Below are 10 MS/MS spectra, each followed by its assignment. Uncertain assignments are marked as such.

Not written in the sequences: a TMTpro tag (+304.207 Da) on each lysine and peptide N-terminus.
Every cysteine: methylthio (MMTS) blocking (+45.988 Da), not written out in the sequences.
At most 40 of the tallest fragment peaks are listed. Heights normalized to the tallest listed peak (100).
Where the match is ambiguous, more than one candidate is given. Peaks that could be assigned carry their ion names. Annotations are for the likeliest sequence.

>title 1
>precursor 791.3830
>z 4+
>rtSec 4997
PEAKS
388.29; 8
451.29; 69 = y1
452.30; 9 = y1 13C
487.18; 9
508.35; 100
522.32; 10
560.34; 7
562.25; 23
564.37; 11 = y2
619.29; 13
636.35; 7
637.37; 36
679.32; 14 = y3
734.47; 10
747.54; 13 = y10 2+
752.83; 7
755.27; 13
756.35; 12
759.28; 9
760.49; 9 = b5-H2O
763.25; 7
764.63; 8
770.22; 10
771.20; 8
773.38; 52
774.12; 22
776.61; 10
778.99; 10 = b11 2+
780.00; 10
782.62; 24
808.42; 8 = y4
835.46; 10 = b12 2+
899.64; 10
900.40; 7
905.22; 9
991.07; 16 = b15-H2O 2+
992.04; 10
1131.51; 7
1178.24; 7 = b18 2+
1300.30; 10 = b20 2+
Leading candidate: ATEDGEEDEEM(+15.99)IESIENLEDLK
Chance of being right: 0.60
Competing matches: something else (0.40)

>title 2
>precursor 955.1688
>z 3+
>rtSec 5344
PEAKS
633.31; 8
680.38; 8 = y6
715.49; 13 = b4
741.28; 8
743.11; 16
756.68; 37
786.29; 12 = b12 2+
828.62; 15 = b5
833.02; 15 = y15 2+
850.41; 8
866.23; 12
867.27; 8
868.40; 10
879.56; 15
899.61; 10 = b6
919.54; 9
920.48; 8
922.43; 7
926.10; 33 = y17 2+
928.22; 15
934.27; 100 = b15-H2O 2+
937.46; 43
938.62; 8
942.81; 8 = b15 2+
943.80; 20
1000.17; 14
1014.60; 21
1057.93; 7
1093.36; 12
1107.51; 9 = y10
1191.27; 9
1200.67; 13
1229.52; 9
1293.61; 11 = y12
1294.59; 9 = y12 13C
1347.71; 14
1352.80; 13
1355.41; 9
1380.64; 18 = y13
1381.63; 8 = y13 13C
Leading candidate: LIALLANGEFHSGEQLGETLGM(+15.99)SR
Chance of being right: 0.90
Competing matches: none in contention

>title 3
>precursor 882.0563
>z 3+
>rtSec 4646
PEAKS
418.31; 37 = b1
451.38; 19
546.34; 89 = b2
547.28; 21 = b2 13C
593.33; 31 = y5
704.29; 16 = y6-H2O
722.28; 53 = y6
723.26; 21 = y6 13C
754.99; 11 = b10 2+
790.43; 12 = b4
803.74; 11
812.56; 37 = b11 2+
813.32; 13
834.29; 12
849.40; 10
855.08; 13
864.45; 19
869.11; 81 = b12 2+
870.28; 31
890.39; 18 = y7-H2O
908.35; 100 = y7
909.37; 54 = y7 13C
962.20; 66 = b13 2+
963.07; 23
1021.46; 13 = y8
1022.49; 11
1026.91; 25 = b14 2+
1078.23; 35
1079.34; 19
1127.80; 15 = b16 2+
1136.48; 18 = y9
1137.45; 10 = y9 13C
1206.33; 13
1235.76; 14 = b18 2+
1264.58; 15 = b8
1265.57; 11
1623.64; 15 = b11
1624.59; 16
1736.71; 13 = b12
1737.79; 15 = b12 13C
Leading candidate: IQPFDDDEDEDIWEDSDTR
Chance of being right: 0.99
Competing matches: none in contention

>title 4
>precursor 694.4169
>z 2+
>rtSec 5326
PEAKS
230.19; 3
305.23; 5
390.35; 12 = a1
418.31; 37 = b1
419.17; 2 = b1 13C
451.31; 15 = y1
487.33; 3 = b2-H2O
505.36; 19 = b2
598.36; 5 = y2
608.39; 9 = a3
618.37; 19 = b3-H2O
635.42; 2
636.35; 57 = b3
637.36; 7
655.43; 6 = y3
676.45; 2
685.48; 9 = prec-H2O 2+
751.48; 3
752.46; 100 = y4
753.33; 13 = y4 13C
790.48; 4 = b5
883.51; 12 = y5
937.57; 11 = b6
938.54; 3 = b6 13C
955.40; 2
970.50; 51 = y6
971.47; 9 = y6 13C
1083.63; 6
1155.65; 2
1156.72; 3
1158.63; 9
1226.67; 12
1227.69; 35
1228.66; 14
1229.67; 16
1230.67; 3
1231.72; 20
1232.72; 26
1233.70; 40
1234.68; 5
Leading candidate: ISMPGFK
Chance of being right: 0.99
Competing matches: none in contention

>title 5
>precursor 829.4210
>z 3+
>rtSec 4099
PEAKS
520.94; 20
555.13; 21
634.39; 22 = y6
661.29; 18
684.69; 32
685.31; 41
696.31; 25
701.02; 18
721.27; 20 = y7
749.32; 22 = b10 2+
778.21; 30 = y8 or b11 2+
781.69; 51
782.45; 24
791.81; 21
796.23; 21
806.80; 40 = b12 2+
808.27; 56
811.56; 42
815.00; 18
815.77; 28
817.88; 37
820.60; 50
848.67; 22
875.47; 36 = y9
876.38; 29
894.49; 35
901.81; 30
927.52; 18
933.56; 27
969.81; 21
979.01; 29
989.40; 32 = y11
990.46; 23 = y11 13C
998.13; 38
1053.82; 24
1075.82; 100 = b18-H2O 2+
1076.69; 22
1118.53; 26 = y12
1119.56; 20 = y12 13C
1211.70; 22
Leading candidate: EYIAQMSQLEGGPGSTTISGR
Chance of being right: 0.90
Competing matches: none in contention

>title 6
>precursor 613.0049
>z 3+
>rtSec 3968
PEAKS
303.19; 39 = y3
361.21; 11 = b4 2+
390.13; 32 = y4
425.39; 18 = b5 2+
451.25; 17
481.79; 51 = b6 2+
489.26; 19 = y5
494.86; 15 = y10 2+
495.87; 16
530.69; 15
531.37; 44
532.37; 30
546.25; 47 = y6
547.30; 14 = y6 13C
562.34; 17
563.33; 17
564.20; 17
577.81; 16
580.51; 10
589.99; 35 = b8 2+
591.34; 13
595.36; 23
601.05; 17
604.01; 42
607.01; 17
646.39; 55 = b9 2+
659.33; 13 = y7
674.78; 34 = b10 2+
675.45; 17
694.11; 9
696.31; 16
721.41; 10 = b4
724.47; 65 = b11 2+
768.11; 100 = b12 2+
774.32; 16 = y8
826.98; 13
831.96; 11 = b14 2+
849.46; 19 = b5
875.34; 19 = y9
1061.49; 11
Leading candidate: SDTLQITDLGVSGAR
Chance of being right: 0.99
Competing matches: none in contention

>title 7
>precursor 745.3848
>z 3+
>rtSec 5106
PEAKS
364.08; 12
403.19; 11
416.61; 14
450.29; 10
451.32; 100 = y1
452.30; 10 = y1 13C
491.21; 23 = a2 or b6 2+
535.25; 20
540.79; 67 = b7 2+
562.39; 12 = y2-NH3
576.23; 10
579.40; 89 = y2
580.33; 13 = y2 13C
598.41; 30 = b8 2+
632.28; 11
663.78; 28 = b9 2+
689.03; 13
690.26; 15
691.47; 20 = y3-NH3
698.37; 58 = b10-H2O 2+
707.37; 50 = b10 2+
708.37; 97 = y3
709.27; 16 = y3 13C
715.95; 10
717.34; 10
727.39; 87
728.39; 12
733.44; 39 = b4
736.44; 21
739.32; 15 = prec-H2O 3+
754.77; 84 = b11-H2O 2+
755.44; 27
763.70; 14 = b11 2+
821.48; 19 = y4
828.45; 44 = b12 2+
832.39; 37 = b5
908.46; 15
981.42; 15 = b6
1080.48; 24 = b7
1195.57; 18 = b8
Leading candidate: DVDVVCVDMSIEQK
Chance of being right: 0.99
Competing matches: none in contention

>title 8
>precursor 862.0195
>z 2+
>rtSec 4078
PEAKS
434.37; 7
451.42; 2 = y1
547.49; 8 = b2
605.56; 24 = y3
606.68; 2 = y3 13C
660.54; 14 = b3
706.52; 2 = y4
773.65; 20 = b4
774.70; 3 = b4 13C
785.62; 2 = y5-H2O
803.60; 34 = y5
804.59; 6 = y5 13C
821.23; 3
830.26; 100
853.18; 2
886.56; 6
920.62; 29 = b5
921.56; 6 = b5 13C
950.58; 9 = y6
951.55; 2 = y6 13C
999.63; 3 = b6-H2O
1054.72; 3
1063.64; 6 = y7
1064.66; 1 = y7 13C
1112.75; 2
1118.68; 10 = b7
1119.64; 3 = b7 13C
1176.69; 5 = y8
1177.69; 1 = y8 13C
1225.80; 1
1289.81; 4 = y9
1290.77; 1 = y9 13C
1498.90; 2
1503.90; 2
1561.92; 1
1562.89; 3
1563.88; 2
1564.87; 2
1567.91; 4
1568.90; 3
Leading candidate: EILLM(+15.99)PTPGK
Chance of being right: 0.99
Competing matches: none in contention

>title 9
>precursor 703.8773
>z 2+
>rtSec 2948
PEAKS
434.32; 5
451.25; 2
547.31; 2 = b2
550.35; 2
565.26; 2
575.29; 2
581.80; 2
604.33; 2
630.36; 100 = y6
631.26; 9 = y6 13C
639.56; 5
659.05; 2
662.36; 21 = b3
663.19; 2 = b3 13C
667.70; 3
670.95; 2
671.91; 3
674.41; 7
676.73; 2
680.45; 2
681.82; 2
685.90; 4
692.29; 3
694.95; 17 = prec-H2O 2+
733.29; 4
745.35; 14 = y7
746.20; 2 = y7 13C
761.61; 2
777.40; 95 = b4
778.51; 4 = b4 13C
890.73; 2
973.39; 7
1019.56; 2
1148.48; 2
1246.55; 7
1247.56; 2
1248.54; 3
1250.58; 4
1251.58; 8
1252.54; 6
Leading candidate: ELDDPVTSAR
Chance of being right: 0.98
Competing matches: none in contention

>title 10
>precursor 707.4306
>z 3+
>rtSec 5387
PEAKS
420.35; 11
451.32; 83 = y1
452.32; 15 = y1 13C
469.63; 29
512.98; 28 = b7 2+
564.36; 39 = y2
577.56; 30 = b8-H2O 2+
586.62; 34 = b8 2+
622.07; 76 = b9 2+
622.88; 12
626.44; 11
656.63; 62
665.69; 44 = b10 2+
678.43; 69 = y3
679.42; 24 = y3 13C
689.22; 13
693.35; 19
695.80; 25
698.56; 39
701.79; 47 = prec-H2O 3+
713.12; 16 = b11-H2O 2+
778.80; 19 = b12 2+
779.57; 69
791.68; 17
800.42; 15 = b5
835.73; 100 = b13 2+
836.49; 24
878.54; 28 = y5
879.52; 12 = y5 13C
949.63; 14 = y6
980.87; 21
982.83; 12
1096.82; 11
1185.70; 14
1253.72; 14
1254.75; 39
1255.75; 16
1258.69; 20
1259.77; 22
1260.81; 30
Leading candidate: ISVPVHSFASLNIK
Chance of being right: 0.99
Competing matches: none in contention

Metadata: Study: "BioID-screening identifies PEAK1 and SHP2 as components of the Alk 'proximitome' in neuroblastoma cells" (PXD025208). Organism of origin: Homo sapiens. Recorded for this sample: strain: neuroblastoma cell line expressing inducible ALK-BirA*; material: cells; extract: streptavidin pull-down of biotinylated proteins. Protein digestion was performed with trypsin. MS instrument: Orbitrap Fusion Lumos | fragmentation: CID. Fragment m/z values are accurate only to about 0.5.